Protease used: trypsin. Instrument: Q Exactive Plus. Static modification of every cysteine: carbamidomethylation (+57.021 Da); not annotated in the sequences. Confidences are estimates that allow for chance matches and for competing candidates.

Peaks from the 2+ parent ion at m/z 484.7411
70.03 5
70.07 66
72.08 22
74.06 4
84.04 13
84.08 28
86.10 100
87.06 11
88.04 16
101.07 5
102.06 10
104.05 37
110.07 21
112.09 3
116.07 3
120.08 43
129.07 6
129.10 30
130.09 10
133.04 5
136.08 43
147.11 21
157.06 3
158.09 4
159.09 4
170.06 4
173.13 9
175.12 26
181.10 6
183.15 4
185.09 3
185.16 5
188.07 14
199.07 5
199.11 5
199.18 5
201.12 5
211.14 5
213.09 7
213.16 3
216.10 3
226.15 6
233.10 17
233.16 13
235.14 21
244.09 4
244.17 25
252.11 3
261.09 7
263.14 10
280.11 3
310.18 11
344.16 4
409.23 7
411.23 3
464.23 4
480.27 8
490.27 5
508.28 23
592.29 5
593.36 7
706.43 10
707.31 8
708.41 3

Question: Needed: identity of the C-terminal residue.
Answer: Lysine (K)

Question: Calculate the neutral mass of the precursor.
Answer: 967.468 Da, obtained as 2 × (m/z − 1.00728).

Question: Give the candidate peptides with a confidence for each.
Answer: MESLPTYK
How sure: 0.98

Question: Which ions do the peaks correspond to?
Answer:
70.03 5 n/a
70.07 66 P immonium
72.08 22 n/a
74.06 4 T immonium
84.04 13 E-H2O immonium
84.08 28 K-NH3 immonium
86.10 100 L/I immonium
87.06 11 n/a
88.04 16 n/a
101.07 5 n/a
102.06 10 E immonium
104.05 37 M immonium
110.07 21 n/a
112.09 3 n/a
116.07 3 n/a
120.08 43 n/a
129.07 6 n/a
129.10 30 y1-H2O
130.09 10 y1-NH3
133.04 5 n/a
136.08 43 Y immonium
147.11 21 y1
157.06 3 n/a
158.09 4 n/a
159.09 4 n/a
170.06 4 n/a
173.13 9 int(SL-CO)
175.12 26 n/a
181.10 6 int(PT-H2O)
183.15 4 int(LP-CO)
185.09 3 n/a
185.16 5 n/a
188.07 14 n/a
199.07 5 n/a
199.11 5 int(PT)
199.18 5 n/a
201.12 5 int(SL)
211.14 5 int(LP)
213.09 7 n/a
213.16 3 n/a
216.10 3 n/a
226.15 6 n/a
233.10 17 a2
233.16 13 n/a
235.14 21 n/a
244.09 4 n/a
244.17 25 n/a
252.11 3 n/a
261.09 7 b2
263.14 10 n/a
280.11 3 n/a
310.18 11 y2
344.16 4 n/a
409.23 7 n/a
411.23 3 y3
464.23 4 n/a
480.27 8 n/a
490.27 5 y4-H2O
508.28 23 y4
592.29 5 n/a
593.36 7 n/a
706.43 10 n/a
707.31 8 n/a
708.41 3 n/a

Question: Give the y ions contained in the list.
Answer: y1, y2, y3 and y4.

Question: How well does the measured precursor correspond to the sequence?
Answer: The theoretical value, m/z 484.7415, yields a relative error of -0.8 ppm.